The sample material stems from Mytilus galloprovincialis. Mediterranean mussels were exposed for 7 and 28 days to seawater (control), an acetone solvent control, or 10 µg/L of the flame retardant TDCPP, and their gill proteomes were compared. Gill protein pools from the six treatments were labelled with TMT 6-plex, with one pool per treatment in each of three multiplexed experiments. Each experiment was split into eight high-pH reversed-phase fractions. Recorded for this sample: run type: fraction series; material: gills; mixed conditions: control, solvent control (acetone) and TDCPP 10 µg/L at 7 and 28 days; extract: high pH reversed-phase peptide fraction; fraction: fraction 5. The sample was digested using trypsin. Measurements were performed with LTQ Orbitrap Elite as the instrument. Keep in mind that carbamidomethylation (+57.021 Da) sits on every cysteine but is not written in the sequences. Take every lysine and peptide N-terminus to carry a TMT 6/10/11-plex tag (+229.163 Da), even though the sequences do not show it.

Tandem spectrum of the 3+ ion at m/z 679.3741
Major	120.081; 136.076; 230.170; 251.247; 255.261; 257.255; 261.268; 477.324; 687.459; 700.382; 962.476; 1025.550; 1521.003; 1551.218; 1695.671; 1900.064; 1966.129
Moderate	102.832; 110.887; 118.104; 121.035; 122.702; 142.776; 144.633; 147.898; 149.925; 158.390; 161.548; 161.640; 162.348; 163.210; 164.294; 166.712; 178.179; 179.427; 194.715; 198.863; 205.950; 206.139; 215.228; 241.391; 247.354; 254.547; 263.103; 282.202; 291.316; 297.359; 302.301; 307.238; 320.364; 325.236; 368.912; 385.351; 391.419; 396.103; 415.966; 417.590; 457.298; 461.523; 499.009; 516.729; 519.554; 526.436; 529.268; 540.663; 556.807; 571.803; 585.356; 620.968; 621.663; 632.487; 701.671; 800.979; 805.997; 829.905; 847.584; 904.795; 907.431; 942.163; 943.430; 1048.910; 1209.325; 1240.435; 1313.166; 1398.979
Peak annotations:
- 120.081: imm F
- 230.170: cleaved tag
- 457.298: b(2)+
- 477.324: y(2)+
- 585.356: b(3)+
- 687.459: y(4)+
- 700.382: b(4)+
- 962.476: b(6)+
Candidate: NLQDFDVSSNPLTK (high, 90%)
Formula: C84[13C]8H148N20[15N]2O29 | Share of listed intensity explained: 20% | Backbone bonds with an ion: 6 of 13 | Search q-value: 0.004 | Protein's organism: Mytilus galloprovincialis | Precursor neutral mass: 2035.100 Da